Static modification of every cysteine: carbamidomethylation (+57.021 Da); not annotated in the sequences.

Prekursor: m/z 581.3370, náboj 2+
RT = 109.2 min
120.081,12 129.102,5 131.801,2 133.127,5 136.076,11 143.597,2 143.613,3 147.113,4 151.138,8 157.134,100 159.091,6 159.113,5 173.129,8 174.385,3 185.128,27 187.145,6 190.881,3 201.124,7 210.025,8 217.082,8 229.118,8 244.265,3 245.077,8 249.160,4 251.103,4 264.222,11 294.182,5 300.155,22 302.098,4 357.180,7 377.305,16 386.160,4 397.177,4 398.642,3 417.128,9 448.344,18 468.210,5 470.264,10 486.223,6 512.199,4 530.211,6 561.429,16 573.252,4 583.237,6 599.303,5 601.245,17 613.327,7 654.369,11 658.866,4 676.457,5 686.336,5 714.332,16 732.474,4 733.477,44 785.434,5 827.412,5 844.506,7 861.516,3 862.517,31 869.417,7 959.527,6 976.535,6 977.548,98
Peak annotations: 133.127 -> y1-H2O+, 151.138 -> y1+, 157.134 -> a2+, 185.128 -> b2+, 201.124 -> int. LD-CO, 217.082 -> int. DE-CO, 229.118 -> int. LD, 245.077 -> int. DE, 264.222 -> y2+, 300.155 -> b3+, 302.098 -> int. DEG, 357.180 -> int. GDIA, 377.305 -> y3+, 417.128 -> int. DEGD, 448.344 -> y4+, 468.210 -> b5-H2O+, 486.223 -> b5+, 561.429 -> y5+, 573.252 -> a6+, 583.237 -> b6-H2O+, 601.245 -> b6+, 676.457 -> y6+, 686.336 -> a7+, 714.332 -> b7+, 733.477 -> y7+, 844.506 -> y8-H2O+, 862.517 -> y8+, 959.527 -> y9-H2O+, 977.548 -> y9+
Best hit: ALDEGDIALLK(+4.03) - confident
Monoisotopic mass: 1160.6591 Da
Precursor error: +0.3 ppm
Backbone bonds with an ion: 9 of 10
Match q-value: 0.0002
Protein match: 26S proteasome regulatory subunit 7 (PSMC2, P35998)
Observed mass: 1160.659 Da
Residues the ladder does not order: A1-L2

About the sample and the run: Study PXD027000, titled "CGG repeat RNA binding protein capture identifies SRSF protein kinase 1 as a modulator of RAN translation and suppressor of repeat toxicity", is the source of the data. The specimen is from Homo sapiens. Protease: trypsin. Note that the data were acquired on Orbitrap Fusion with HCD fragmentation.